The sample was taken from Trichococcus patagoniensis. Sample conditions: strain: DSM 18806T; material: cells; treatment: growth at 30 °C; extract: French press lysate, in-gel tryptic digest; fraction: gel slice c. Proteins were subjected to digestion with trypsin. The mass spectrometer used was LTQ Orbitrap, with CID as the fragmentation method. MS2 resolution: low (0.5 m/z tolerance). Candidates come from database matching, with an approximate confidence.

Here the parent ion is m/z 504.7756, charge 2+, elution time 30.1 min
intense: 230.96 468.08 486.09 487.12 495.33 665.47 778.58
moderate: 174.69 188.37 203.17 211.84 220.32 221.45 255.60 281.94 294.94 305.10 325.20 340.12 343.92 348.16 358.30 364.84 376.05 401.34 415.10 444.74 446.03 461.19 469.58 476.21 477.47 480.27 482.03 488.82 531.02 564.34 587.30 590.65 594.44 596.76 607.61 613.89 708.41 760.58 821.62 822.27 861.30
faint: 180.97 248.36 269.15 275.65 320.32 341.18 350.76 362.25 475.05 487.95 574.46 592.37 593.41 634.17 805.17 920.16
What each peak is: 564.34 [y4]; 665.47 [y5]; 778.58 [y6]; 230.96 [b2]; 343.92 [b3]; 592.37 [b5]; 495.33 [precursor-H2O^2+]
Ranked matches:
1. TELTFIER 98%
Calculated monoisotopic mass: 1007.5288 Da | Error: +7.8 ppm